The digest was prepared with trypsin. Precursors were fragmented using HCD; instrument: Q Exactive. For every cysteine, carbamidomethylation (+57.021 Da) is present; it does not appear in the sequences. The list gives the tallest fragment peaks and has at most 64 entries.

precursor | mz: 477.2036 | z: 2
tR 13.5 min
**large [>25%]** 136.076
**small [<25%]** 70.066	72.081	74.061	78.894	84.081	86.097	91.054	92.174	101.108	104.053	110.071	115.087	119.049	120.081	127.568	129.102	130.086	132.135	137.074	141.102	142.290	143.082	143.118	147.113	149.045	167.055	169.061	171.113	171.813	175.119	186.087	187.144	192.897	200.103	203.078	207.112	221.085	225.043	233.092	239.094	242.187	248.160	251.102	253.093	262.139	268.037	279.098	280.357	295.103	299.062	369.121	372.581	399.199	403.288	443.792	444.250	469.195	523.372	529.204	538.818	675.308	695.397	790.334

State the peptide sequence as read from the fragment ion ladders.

Taking the precursor at m/z 477.2036 with its charge of 2+, we get a neutral mass of 952.393 Da.

y ions: C-terminus first, starting mass water plus a proton (19.018):
y1 147.113: +128.095 = K
y2 262.139: +115.026 = D
y3 399.199: +137.060 = H
y5 675.308: +276.109 = a gap that fits E + F (order open)
y6 790.334: +115.026 = D
Subtract the last y ion from the whole peptide (MH+): 163.07 = Y

That gives YD<276.109>HDK; these steps do not settle the rest.

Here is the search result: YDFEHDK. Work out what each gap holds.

- FE: calculated 276.111, observed 276.109
Peptide mass: 952.393 Da (calculated).

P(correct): 99%
Marked peaks: 84.081 = Imm-K-NH3, 101.108 = Imm-K, 110.071 = Imm-H, 120.081 = Imm-F, 129.102 = y1-H2O, 130.086 = y1-NH3, 136.076 = Imm-Y, 147.113 = y1, 251.102 = a2, 253.093 = internal HD, 262.139 = y2, 279.098 = b2, 399.199 = y3, 529.204 = internal DFEH, 675.308 = y5, 790.334 = y6